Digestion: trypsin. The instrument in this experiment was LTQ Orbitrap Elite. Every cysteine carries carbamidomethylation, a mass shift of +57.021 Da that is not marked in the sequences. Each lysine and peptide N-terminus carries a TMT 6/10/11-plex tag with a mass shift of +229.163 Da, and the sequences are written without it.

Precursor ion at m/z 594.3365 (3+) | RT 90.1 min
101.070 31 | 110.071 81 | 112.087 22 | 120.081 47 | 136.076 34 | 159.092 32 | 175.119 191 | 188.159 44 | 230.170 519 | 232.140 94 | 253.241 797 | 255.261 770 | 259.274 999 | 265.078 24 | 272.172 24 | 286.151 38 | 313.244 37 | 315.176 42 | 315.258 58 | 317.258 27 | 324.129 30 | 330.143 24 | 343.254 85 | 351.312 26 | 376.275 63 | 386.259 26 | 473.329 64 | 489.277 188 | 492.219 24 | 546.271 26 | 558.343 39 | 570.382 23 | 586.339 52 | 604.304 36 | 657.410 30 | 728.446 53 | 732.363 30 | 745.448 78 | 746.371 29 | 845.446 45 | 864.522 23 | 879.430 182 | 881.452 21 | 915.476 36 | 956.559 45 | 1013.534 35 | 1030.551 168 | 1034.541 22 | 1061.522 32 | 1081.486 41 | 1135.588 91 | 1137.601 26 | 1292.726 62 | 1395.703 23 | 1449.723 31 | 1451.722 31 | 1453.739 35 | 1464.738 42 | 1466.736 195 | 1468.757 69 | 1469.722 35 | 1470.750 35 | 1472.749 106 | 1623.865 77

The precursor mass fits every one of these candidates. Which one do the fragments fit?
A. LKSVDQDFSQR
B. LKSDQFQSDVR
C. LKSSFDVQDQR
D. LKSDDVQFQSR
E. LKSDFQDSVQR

Answer: E (LKSDFQDSVQR). The b and y ion matches total 3 for A, 5 for B, 4 for C, 4 for D and 8 for E.

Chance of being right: 0.99
Annotation:
230.170 → cleaved tag
175.119 → y1
489.277 → y4
879.430 → y7
343.254 → b1
1292.726 → b7
315.258 → a1
120.081 → imm(F)
1081.486 → y9
286.151 → y2-NH3
604.304 → y5
101.070 → imm(Q)
732.363 → y6
112.087 → imm(R-NH3)